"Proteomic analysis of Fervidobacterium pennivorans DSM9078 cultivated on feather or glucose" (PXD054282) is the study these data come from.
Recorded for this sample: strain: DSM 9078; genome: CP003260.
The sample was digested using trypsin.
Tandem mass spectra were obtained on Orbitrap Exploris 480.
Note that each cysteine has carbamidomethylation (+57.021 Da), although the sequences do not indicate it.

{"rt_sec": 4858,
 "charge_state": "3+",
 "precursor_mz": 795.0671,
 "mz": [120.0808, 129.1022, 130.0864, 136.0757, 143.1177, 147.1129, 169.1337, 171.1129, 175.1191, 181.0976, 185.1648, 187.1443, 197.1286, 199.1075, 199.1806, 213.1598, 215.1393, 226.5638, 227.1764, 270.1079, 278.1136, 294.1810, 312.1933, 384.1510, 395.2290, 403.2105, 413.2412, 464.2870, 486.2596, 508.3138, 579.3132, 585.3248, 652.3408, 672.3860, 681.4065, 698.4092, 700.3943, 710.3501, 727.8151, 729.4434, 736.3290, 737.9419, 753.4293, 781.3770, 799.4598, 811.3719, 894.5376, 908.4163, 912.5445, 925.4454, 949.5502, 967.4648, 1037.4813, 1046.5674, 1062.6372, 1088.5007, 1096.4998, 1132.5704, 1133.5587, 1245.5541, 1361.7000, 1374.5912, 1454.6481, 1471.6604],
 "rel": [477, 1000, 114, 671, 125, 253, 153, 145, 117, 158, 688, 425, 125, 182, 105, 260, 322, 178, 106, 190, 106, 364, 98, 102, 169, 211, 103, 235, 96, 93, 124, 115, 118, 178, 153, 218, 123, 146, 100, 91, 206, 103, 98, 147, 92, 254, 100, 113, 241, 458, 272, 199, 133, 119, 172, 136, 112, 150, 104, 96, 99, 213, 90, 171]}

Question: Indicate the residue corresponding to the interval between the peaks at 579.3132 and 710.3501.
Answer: Observed 131.0369, residue mass 131.0405, matched to methionine (M).

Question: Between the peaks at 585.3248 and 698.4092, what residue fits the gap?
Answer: Taking the difference yields 113.0844, in agreement with leucine or isoleucine (L/I), residue mass 113.0841.

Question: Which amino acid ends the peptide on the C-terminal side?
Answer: K, that is, lysine.

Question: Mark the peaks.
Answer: 120.0808: imm(F), 129.1022: y1-H2O, 130.0864: y1-NH3, 136.0757: imm(Y), 143.1177: internal-GL-CO, 147.1129: y1, 171.1129: internal-GL, 181.0976: internal-TP-H2O, 185.1648: a2, 187.1443: internal-LT-CO, 197.1286: internal-LT-H2O, 199.1075: internal-TP, 199.1806: internal-IL-CO, 213.1598: b2, 215.1393: internal-LT, 227.1764: internal-IL, 270.1079: internal-PGD, 278.1136: internal-NY, 294.1810: y2, 312.1933: internal-LTP, 384.1510: internal-PGDN, 464.2870: y4, 486.2596: internal-DEKI, 579.3132: y5, 585.3248: b5, 698.4092: b6, 710.3501: y6, 727.8151: y13-NH3++, 736.3290: y13++, 894.5376: b8-H2O, 908.4163: y8-NH3, 912.5445: b8, 925.4454: y8, 1088.5007: y9, 1374.5912: y12, 1471.6604: y13

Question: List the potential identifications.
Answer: LVDEKILTPGDNYNTMDGLFK, firm

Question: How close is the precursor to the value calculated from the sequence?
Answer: Calculation gives m/z 795.0665, hence an error of +0.7 ppm.